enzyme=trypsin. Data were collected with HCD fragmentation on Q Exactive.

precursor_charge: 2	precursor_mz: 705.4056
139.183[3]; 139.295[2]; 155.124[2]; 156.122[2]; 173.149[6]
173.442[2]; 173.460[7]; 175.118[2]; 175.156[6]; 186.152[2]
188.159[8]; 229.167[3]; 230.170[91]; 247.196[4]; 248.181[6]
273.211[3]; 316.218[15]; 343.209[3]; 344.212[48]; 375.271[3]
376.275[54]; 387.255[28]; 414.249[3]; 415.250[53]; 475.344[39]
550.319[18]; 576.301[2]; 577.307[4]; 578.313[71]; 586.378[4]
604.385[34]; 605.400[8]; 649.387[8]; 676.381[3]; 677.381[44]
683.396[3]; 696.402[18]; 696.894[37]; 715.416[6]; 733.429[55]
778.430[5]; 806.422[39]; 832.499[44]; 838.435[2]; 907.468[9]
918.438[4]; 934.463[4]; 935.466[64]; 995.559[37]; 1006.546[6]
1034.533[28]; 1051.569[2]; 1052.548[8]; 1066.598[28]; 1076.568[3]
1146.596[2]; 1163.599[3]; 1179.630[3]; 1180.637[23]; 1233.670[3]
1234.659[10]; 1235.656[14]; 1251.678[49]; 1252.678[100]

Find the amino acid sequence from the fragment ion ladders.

A precursor at m/z 705.4056 with charge 2+ means a neutral mass of 1408.797 Da.

We read the y series from the C-terminus, starting from water plus a proton (19.018):
y1 376.275: +357.257 = K(+229.16)
y2 475.344: +99.069 = V
y3 604.385: +129.041 = E
y4 733.429: +129.044 = E
y5 832.499: +99.070 = V
y6 995.559: +163.060 = Y
y7 1066.598: +71.039 = A
Going from the last y ion to the whole peptide (MH+): 343.21 = N with the terminal +229.16

b series (read from the N-terminus; start 1.007, a proton):
b1 344.212: +343.205 = N with the terminal +229.16
b2 415.250: +71.038 = A
b3 578.313: +163.063 = Y
b4 677.381: +99.068 = V
b5 806.422: +129.041 = E
b6 935.466: +129.044 = E
b7 1034.533: +99.067 = V
From the last b ion up to MH+ less water: 357.26 = K(+229.16)

The matched sequence, [TMT6plex]-NAYVEEVK[TMT6plex], has a theoretical mass of 1408.797 Da.

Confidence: 0.99
Fragment assignments:
230.17 → tag ion
316.22 → a1
344.21 → b1
376.28 → y1
387.26 → a2
415.25 → b2
475.34 → y2
550.32 → a3
578.31 → b3
586.38 → y3-H2O
604.39 → y3
649.39 → a4
677.38 → b4
696.40 → precursor-H2O^2
696.89 → precursor-NH3^2
715.42 → y4-H2O
733.43 → y4
778.43 → a5
806.42 → b5
832.50 → y5
907.47 → a6
918.44 → b6-NH3
935.47 → b6
995.56 → y6
1006.55 → a7
1034.53 → b7
1066.60 → y7